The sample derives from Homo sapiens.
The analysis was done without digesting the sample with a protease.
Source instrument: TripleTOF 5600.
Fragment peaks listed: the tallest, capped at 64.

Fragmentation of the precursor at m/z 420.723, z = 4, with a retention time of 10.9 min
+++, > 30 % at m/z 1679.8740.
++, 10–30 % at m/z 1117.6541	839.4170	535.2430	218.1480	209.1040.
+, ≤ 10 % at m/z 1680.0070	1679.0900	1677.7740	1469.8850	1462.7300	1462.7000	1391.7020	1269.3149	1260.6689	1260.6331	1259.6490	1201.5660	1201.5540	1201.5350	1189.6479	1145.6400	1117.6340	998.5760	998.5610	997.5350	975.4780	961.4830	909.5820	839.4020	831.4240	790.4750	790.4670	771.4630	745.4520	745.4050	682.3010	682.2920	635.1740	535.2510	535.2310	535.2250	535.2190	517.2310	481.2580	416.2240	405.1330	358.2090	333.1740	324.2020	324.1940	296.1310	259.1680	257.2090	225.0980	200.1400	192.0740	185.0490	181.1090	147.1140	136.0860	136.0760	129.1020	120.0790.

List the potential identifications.
AHSGKIKIYFDSDAK (confidence 0.99)

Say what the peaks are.
1679.8740 = prec; 218.1480 = y2; 209.1040 = b2; 1117.6541 = a10; 120.0790 = immonium F; 535.2310 = y5; 129.1020 = y1-H2O; 1462.7300 = b13; 136.0760 = immonium Y; 1260.6689 = b11; 333.1740 = y3; 416.2240 = prec-H2O^4; 517.2310 = y5-H2O; 682.3010 = y6; 147.1140 = y1; 296.1310 = b3; 1145.6400 = b10; 200.1400 = y2-H2O; 481.2580 = b5; 181.1090 = a2; 998.5760 = b9